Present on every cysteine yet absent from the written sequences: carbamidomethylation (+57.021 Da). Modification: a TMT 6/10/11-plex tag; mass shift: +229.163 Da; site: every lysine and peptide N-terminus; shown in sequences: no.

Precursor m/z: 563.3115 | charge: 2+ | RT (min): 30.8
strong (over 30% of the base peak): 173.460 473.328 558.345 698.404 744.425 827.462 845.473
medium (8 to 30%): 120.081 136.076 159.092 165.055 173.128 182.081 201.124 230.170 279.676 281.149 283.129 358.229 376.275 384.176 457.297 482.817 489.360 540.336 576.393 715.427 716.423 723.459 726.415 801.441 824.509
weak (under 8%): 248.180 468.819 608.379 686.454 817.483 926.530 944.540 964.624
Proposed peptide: QVTWTVY
Match confidence: 0.99
Mods: only the fixed ones
Chemical formula: C51[13C]4H81N10[15N]O14
Theoretical neutral mass: 1124.6069 Da
Mass error: +1.4 ppm
Explained intensity: 54%
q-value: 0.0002
Organism: Homo sapiens
Observed mass: 1124.608 Da
Interpreted peaks:
182.08 → y1+
281.15 → y2+
358.23 → b1+
457.30 → b2+
558.35 → b3+
744.43 → b4+
845.47 → b5+
944.54 → b6+
540.34 → b3-H2O+
726.42 → b4-H2O+
827.46 → b5-H2O+
926.53 → b6-H2O+
173.13 → int. VT-CO
201.12 → int. VT
136.08 → imm(Y)
159.09 → imm(W)
230.17 → intact tag

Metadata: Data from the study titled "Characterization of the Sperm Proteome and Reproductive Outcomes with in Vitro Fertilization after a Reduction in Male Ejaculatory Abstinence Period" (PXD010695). The biological material was derived from Homo sapiens. The sample: material: sperm from semen; clinical group: normal. Digestion: trypsin. Instrument = Orbitrap Fusion; fragmentation = HCD.